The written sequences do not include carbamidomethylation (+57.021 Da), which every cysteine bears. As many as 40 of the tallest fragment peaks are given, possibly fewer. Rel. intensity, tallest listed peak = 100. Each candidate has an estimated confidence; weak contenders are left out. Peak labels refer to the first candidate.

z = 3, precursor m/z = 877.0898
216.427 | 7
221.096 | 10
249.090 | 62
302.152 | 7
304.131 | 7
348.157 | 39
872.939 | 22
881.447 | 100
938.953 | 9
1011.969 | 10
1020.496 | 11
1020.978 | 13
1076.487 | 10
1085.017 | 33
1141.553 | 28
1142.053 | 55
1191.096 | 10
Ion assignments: 881.447 y15^2 | 938.953 y16^2 | 1020.496 y17^2 | 1085.017 y18^2 | 1141.553 y19^2 | 1191.096 y20^2 | 249.090 b2 | 348.157 b3 | 872.939 y15-NH3^2 | 1011.969 y17-NH3^2 | 1076.487 b9-NH3 | 221.096 a2 | 1142.053 y19^2 iso1
Proposed sequence: M[Oxidation]TVIEYDPKNSQADEYRQLANK [fairly confident]
Formula: C112H177N31O40S
Calculated monoisotopic mass: 2628.2490 Da
Explained intensity: 92%
Cleavages seen: 6 of 21
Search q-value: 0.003

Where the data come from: Species of origin: Frankia alni. Proteogenomic comparison of the nitrogen-fixing actinobacterium Frankia alni in symbiosis (Alnus glutinosa root nodules, 21 days after inoculation) with nitrogen-replete pure cultures grown on propionate and ammonium. Proteins were quantified by spectral counting to find those more or less abundant in nodules. Cleaved with trypsin. Mass spectrometer used: Q Exactive HF.